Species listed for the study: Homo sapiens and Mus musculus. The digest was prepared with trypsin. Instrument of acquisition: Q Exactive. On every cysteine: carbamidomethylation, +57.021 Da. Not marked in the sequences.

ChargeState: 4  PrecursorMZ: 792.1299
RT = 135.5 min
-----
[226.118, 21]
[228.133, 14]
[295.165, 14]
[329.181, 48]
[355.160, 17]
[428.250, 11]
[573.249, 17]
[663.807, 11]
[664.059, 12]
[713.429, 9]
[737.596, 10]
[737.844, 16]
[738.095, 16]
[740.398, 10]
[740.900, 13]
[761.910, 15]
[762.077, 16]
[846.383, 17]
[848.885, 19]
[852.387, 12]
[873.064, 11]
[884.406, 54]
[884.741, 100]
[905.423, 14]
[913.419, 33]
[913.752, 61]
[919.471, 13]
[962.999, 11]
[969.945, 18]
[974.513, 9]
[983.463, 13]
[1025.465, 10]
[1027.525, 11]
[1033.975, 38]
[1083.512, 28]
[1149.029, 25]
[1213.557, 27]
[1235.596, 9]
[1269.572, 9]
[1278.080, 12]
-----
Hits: {"SLQVSPQEMVQEIHQVLMDREDTCHR": "good"}
Chemical formula: C130H213N41O45S3 | Precursor mass error: +3.3 ppm | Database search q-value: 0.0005 | Specificity: one end was not made by the enzyme | Residues the ladder does not order: S1-Q3, P6-Q7, H14-D22, T23-R26
Fragment ions: 226.118 is int. PQ, 228.133 is int. QV, 329.181 is b3, 355.160 is int. PQE, 428.250 is b4, 573.249 is y4, 740.398 is b7, 848.885 is y13^2, 884.406 is y21^3, 884.741 is y21^3 M+1, 905.423 is y14^2, 913.419 is y22^3, 913.752 is y22^3 M+1, 969.945 is y15^2, 1025.465 is y16-NH3^2, 1033.975 is y16^2, 1083.512 is y17^2, 1149.029 is y18^2, 1213.557 is y19^2